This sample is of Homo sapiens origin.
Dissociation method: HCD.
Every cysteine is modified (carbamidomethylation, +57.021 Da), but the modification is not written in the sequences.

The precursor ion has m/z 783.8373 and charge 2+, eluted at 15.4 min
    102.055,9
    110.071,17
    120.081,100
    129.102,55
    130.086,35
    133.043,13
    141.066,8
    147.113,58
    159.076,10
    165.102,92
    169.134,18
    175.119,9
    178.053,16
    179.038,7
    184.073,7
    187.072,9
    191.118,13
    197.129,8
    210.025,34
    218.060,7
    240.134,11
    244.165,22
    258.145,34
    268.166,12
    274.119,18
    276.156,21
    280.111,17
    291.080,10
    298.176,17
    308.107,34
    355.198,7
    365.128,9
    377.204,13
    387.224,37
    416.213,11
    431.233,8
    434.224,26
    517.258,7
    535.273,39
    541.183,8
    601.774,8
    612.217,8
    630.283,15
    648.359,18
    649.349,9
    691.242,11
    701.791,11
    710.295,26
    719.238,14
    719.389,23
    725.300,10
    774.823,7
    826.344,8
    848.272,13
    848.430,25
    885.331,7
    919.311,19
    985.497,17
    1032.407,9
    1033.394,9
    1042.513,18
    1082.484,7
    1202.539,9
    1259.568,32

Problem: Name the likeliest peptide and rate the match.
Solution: FCGCGHEALTGTEK (confidence 0.99)

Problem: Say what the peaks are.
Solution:
ion	m/z
y1	147.113
y2	276.156
y3	377.204
y4	434.224
y5	535.273
y6	648.359
y7	719.389
y8	848.430
y9	985.497
y10	1042.513
y11	1202.539
y11^2	601.774
y12	1259.568
y12^2	630.283
y13^2	710.295
b2	308.107
b3	365.128
b6	719.238
b7	848.272
b8	919.311
b9	1032.407
y1-H2O	129.102
y1-NH3	130.086
y2-H2O	258.145
y4-H2O	416.213
y5-H2O	517.258
b13-H2O^2	701.791
a2	280.111
a6	691.242
prec-H2O^2	774.823
int TG-H2O	141.066
int TG	159.076
int CG	218.060
imm E	102.055
imm H	110.071
imm F	120.081
imm C(cam)	133.043

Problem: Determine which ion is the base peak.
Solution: m/z 120.081: imm F, the immonium ion of phenylalanine.

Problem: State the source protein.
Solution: Myelin proteolipid protein (PLP1, P60201), residues 32 to 45.

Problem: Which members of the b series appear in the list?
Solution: b2, b3, b6, b7, b8 and b9.

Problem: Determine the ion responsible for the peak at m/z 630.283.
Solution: For m/z 630.283, the assignment is y12^2: the last 12 residues (GCGHEALTGTEK), charge 2+.